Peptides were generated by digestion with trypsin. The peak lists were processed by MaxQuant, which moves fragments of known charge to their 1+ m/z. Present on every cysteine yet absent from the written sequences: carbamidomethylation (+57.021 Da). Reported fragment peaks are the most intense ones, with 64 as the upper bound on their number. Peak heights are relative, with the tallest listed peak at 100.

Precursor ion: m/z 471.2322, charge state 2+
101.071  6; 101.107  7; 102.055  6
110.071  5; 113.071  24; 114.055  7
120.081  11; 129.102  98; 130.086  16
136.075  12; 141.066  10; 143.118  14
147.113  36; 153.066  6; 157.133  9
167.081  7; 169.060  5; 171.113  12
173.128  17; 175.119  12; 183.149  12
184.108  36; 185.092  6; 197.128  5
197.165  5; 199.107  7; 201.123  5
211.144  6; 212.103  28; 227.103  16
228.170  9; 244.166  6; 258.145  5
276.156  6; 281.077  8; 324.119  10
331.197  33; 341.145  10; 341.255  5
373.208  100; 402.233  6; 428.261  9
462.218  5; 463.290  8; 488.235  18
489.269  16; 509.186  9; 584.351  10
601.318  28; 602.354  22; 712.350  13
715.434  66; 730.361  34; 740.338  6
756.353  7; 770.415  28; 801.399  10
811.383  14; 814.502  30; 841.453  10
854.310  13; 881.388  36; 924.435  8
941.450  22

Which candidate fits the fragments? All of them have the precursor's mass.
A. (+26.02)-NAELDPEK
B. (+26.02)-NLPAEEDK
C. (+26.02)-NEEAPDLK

Which one? A, (+26.02)-NAELDPEK. Count the b and y ions that match: 10 for A, 3 for B and 3 for C.

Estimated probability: 85%
Annotated peaks:
373.208 y3+
129.102 y1-H2O+
147.113 y1+
184.108 a2+
730.361 y6+
601.318 y5+
212.103 b2+
113.071 a1+
488.235 y4+
130.086 y1-NH3+
712.350 y6-H2O+
341.145 b3+
324.119 b3-NH3+
801.399 y7+
141.066 b1+
101.107 immonium K
276.156 y2+
102.055 immonium E
258.145 y2-H2O+